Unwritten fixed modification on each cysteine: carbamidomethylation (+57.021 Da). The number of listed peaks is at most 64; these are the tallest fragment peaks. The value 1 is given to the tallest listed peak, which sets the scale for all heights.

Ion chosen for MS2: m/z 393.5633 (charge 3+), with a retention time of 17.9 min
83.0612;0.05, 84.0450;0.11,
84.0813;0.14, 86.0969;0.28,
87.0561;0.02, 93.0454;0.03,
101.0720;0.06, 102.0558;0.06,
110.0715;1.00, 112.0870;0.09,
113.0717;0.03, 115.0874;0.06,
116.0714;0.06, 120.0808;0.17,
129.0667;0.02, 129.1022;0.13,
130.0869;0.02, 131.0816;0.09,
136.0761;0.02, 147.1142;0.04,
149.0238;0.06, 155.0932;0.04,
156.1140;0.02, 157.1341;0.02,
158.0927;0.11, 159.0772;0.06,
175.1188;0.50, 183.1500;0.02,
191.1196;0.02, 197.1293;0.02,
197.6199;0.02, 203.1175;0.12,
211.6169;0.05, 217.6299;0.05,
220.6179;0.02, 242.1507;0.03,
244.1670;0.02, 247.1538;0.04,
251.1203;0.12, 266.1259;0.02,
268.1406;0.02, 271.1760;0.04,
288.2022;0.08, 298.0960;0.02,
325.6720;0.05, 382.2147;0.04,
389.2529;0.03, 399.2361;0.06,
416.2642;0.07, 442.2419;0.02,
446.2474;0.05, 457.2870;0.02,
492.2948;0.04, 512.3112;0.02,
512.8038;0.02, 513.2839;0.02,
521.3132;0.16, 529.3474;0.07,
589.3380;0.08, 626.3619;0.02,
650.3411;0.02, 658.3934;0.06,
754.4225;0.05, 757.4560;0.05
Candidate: HQRVELQIR
Assignment confidence: 99%
Chemical formula: C50H87N19O14; Monoisotopic mass: 1177.6680 Da; Mass error: +0.1 ppm; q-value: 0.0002; Measured neutral mass: 1177.668 Da; Order not fixed by the main ion series: none
Peak identities: 175.12 -> y1; 288.20 -> y2; 416.26 -> y3; 529.35 -> y4; 658.39 -> y5; 757.46 -> y6; 457.29 -> y7 2+; 521.31 -> y8 2+; 266.13 -> b2; 211.62 -> b3 2+; 650.34 -> b5; 325.67 -> b5 2+; 382.21 -> b6 2+; 446.25 -> b7 2+; 158.09 -> y1-NH3; 271.18 -> y2-NH3; 399.24 -> y3-NH3; 512.31 -> y4-NH3; 512.80 -> y8-NH3 2+; 242.15 -> internal-LQ; 84.05 -> imm E-H2O; 86.10 -> imm L/I; 101.07 -> imm Q; 102.06 -> imm E; 110.07 -> imm H; 112.09 -> imm R-NH3

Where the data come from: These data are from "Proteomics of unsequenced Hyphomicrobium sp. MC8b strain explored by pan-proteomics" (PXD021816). The biological material was derived from Hyphomicrobium sp. MC8b. Experimental condition: strain: MC8b; material: cells; medium: mineral minimal medium; time: exponential phase; genome: PRJEB40967. The protease used was trypsin. Which instrument? Q Exactive HF.